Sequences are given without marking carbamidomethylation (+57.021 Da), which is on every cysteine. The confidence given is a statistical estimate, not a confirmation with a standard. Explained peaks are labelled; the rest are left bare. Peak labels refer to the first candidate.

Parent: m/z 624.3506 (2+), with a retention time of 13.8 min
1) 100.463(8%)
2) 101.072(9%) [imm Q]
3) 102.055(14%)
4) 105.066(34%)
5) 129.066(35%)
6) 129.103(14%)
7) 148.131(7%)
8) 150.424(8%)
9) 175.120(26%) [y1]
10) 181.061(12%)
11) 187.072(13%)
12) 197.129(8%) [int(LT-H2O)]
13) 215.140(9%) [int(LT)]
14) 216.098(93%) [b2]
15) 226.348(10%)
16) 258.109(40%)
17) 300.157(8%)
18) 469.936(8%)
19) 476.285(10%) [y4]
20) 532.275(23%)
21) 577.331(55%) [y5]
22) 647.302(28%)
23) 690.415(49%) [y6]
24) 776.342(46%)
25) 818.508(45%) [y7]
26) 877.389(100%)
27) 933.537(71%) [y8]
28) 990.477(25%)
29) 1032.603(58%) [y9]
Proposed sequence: SQVDKLTLTSR [99%]
Modified residues: none; Formula: C52H94N16O19; Precursor error: -1.2 ppm; Matched intensity: 50%; Bond coverage: 7 of 10; Protein match: Ornithine aminotransferase, mitochondrial (Oat, P29758)

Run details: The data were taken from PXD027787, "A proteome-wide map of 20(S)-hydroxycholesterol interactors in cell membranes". Sample from Mus musculus. Conditions of this sample: strain: NIH3T3; material: cell lysate; extract: biotinylated 20(S)-hydroxycholesterol probe pulldown. The enzyme used for digestion was trypsin. Fragmentation: HCD.